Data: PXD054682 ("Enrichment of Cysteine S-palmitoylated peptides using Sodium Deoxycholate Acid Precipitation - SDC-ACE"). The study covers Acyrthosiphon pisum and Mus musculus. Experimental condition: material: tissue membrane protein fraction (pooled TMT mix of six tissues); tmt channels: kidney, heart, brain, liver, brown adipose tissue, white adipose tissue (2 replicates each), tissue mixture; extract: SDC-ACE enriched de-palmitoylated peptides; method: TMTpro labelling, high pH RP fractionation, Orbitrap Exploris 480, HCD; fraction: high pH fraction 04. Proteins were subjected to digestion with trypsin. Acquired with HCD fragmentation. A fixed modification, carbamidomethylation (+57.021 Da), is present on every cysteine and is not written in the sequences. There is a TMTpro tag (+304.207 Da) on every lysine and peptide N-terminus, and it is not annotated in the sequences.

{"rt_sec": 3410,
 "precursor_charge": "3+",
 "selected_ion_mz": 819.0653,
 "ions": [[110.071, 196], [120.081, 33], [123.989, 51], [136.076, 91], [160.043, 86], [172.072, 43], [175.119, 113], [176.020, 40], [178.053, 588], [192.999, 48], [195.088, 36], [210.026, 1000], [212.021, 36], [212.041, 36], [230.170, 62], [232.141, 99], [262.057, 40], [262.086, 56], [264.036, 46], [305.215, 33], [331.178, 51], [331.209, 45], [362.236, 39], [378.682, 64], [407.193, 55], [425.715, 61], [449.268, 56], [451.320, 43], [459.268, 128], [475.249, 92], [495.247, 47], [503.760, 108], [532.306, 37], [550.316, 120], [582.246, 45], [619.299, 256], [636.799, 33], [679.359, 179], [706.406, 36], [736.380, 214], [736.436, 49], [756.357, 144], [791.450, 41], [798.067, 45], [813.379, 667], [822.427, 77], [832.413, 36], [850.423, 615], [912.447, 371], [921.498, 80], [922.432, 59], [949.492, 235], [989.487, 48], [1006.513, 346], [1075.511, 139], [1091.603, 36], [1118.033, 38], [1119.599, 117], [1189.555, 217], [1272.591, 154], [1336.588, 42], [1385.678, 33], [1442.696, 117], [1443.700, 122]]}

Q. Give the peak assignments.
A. y1 (175.119), y2 (232.141), y3 (331.209), y5 (459.268), y6 (619.299), y7 (756.357), y7^2 (378.682), y8 (813.379), y8^2 (407.193), y9 (912.447), y10 (1075.511), y11 (1189.555), y12 (1336.588), b1 (362.236), b2 (449.268), b3 (550.316), b4 (679.359), b5 (736.380), b6 (850.423), b7 (949.492), b8 (1006.513), b9 (1119.599), y12-64 (1272.591), y13-64 (1385.678), y14-64 (1442.696), b3-18 (532.306), b6-18 (832.413), b8-17 (989.487), a6 (822.427), a7 (921.498), a9 (1091.603), GN internal (172.072), GH internal (195.088), M[+15.9949]N internal (262.086), immonium H (110.071), immonium Y (136.076), intact tag (305.215), y14-64 M+1 (1443.700)

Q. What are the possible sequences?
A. GSTEGNVGLM[+15.9949]NYVGHCGAVGR
Confidence: almost certain, 99%